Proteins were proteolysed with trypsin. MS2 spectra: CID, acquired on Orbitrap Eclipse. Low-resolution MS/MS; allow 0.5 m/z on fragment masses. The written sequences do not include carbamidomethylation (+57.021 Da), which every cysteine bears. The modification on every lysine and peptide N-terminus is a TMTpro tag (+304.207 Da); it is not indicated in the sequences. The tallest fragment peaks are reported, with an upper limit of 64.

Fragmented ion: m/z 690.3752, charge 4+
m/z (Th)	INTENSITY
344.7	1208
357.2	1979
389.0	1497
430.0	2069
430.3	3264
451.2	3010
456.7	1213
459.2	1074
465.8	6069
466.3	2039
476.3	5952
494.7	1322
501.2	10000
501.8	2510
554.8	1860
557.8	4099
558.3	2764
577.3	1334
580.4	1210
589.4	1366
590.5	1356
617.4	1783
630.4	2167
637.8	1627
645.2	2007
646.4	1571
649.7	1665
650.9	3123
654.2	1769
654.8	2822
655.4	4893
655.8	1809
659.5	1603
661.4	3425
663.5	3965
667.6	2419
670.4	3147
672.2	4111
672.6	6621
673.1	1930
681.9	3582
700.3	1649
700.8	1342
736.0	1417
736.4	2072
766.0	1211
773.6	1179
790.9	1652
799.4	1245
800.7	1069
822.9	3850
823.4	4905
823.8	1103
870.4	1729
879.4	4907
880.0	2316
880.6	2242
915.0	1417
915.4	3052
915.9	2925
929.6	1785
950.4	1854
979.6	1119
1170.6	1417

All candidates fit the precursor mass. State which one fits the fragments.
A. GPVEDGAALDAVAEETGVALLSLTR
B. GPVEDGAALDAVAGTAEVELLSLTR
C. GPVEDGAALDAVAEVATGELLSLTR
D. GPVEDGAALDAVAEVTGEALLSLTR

A (GPVEDGAALDAVAEETGVALLSLTR). Tally of matched b and y ions: 14 for A, 11 for B, 11 for C and 12 for D.

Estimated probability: 99%
Labelled peaks: 459.2 (b2 or y4-17), 476.3 (y4), 558.3 (b3), 580.4 (y11^2+), 589.4 (y5), 645.2 (y12^2+), 736.0 (b13^2+), 773.6 (y7), 823.4 (y16^2+), 879.4 (y17^2+), 915.0 (y18^2+), 929.6 (y9), 950.4 (y19^2+)